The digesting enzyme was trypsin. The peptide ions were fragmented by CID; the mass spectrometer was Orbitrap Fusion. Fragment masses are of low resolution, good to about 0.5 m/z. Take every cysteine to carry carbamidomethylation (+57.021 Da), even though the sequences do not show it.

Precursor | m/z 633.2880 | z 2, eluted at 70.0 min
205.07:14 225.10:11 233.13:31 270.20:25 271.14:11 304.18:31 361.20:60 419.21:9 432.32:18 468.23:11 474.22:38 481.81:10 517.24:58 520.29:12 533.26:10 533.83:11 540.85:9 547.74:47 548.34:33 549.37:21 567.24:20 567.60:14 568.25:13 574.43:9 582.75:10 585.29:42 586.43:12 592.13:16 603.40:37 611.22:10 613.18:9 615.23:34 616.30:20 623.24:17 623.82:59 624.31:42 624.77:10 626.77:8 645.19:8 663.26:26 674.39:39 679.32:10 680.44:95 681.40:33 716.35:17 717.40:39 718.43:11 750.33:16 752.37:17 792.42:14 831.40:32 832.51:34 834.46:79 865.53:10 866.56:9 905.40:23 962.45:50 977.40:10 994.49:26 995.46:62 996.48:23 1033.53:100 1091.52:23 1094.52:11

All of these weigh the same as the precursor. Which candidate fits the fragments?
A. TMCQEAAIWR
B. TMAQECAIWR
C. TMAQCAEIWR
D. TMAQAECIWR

Answer: C, TMAQCAEIWR.

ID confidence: 99%
Fragment annotation:
1033.53 → y8
834.46 → y6
361.20 → y2
517.24 → y8(2+)
962.45 → y7
624.31 → prec-H2O(2+)
674.39 → y5
474.22 → y3
603.40 → y4
233.13 → b2
304.18 → b3
663.26 → b6
905.40 → b8
1091.52 → b9
432.32 → b4
592.13 → b5
205.07 → a2
792.42 → b7
481.81 → y7(2+)
582.75 → y9(2+)
645.19 → b6-H2O